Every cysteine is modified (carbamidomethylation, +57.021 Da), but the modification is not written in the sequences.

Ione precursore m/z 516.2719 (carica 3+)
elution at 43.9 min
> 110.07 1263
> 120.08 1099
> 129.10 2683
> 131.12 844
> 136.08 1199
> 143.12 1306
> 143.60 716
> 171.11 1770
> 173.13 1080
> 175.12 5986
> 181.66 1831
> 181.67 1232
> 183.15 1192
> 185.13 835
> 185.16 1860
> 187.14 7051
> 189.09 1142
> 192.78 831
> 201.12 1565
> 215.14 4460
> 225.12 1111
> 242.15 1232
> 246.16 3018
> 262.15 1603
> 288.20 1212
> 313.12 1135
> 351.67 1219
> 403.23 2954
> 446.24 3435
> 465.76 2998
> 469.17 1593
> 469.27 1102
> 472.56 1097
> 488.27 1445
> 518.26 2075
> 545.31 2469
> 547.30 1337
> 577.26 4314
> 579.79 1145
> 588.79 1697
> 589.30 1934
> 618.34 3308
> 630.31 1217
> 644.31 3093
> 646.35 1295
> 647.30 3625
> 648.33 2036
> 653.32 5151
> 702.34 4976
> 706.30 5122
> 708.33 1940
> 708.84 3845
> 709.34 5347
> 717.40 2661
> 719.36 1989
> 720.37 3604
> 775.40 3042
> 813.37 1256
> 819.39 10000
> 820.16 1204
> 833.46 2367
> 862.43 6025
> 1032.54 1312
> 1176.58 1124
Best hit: YRNIAVQPTEEAR
Chance of being right: 99%
PTMs: none | Mass error: +2.5 ppm | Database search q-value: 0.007 | Taxon: Mycobacterium tuberculosis | Precursor neutral mass: 1545.794 Da
What each peak is: {"175.12": "y1 +R", "246.16": "y2 +A", "702.34": "y6", "351.67": "y6++", "547.30": "b4", "618.34": "b5 +A", "717.40": "b6 +V", "813.37": "y7-NH3", "136.08": "imm(Y)"}
Likely interfering peptide: IQEGSGLSKEDIDR [z=3] - b2 242.15, y3 403.23, y5 647.30, y6 775.40, y7 862.43, y11 1176.58

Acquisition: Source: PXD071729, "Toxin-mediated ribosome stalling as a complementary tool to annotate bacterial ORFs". organism=Mycobacterium tuberculosis H37Rv. Proteins were digested with trypsin. Instrument | Orbitrap Eclipse.